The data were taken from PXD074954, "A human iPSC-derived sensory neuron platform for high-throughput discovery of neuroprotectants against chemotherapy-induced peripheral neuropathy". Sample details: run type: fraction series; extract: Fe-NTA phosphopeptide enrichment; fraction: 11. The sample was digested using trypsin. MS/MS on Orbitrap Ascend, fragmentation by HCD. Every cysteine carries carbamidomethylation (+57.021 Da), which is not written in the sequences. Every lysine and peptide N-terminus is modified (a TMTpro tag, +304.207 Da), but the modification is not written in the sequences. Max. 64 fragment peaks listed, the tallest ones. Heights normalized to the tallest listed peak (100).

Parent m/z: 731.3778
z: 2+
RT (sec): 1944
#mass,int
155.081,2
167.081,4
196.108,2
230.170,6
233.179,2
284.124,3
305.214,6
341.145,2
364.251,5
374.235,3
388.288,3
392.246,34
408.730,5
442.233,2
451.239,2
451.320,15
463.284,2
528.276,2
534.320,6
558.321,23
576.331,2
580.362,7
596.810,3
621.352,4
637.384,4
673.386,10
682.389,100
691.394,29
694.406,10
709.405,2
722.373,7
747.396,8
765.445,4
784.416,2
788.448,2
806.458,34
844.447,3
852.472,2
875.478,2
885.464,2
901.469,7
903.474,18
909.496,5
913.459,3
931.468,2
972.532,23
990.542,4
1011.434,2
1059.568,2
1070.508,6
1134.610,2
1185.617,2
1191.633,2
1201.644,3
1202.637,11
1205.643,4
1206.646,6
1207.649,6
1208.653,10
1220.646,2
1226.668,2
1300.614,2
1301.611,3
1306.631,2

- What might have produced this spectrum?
  SPS[Phospho]PEEK [0.99]

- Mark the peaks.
  * 305.21 = tag ion
* 364.25 = a1
* 392.25 = b1
* 451.32 = y1
* 558.32 = b3-H3PO4
* 580.36 = y2
* 682.39 = parent-H3PO4++
* 691.39 = y3-H2O
* 709.41 = y3
* 722.37 = parent-H2O++
* 784.42 = b5-H3PO4
* 788.45 = y4-H2O
* 806.46 = y4
* 875.48 = y5-H3PO4
* 913.46 = b6-H3PO4
* 972.53 = y6-H3PO4
* 1011.43 = b6
* 1070.51 = y6

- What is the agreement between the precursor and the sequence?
  With a calculated m/z of 731.3777, the error comes to +0.1 ppm.

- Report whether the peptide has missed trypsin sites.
  It has none.

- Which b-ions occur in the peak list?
  b1 and b6.

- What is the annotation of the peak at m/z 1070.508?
  m/z 1070.508 is identified as y6, representing the last 6 residues (PSPEEK), charge 1+.